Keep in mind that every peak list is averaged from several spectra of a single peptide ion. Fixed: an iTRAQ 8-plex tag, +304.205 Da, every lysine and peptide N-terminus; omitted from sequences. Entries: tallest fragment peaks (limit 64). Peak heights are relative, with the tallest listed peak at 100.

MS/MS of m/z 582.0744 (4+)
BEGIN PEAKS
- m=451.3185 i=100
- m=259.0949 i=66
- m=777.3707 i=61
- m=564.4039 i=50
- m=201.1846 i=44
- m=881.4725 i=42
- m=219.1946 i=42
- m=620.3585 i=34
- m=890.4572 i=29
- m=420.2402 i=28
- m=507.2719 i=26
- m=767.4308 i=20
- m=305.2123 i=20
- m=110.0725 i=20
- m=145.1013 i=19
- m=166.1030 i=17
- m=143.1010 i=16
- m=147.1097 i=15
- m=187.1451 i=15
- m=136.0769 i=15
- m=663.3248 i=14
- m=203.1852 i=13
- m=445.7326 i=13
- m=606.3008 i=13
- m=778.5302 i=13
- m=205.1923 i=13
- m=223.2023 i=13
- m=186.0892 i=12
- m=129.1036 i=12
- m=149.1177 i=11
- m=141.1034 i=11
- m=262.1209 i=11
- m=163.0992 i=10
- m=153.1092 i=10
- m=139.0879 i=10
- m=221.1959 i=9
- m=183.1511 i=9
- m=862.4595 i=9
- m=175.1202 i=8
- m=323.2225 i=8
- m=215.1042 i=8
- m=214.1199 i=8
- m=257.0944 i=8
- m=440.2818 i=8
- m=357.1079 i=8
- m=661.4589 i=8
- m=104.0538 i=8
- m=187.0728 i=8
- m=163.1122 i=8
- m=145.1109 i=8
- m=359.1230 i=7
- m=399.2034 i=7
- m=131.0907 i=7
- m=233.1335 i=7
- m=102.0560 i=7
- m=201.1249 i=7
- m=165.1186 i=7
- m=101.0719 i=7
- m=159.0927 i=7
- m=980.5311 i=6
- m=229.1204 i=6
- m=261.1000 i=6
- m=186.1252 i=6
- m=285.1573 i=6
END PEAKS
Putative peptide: DAN(deam)GNLLADGDSVTIIK
Match confidence: 99%
Chemical formula: C86[13C]14H169N25[15N]2O35
Calculated monoisotopic mass: 2324.2685 Da
Share of listed intensity explained: 33%
Cleavages seen: 8 of 16
Species: Escherichia coli
Order not shown by the fragments: A2-N3, L7-V13, T14-I15
Assignments: int(GNL) = 285.1573, whole tag = 305.2123, int(ADGD) = 359.1230, b1 = 420.2402, y1 = 451.3185, y2 = 564.4039, b3 = 606.3008, b4 = 663.3248, b5 = 777.3707, y4 = 778.5302, a6 = 862.4595, b6 = 890.4572

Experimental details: Organism(s): Escherichia coli. The method of fragmentation was HCD.